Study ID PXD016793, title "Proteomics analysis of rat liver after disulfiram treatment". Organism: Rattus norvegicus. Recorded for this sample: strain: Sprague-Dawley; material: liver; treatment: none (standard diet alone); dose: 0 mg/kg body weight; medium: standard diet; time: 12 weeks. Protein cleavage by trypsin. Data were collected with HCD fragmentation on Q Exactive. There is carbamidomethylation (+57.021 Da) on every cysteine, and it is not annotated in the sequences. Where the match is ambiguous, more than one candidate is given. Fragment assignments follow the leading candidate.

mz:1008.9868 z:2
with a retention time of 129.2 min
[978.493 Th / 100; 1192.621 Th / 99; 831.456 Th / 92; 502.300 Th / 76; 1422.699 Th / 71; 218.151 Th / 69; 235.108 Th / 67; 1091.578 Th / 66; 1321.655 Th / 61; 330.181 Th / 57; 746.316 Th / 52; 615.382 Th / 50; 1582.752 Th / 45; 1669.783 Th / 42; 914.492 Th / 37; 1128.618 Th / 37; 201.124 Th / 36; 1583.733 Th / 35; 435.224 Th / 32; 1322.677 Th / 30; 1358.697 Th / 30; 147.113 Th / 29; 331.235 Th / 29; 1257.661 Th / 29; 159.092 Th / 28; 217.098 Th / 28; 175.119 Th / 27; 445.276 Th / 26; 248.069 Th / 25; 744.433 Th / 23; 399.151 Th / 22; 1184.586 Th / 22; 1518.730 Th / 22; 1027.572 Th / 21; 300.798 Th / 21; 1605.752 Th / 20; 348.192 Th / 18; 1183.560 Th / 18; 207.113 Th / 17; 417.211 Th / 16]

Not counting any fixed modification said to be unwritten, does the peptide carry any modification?
The answer is yes: oxidation on M10.

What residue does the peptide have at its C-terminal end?
K, lysine.

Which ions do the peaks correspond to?
147.113	y1
201.124	y2-NH3
207.113	a2
217.098	b2-H2O
218.151	y2
235.108	b2
248.069	internal SC
330.181	b3-H2O
331.235	y3
348.192	b3
417.211	b4-H2O
435.224	b4
445.276	y4
502.300	y5
615.382	y6
744.433	y7
831.456	y8
914.492	y9-CH4SO
978.493	y9
1027.572	y10-CH4SO
1091.578	y10
1192.621	y11
1257.661	y12-CH4SO
1321.655	y12
1422.699	y13
1582.752	y14
1669.783	y15

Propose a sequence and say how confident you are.
FSLSCTETLM(+15.99)SELGNIAK
Certainty: 99%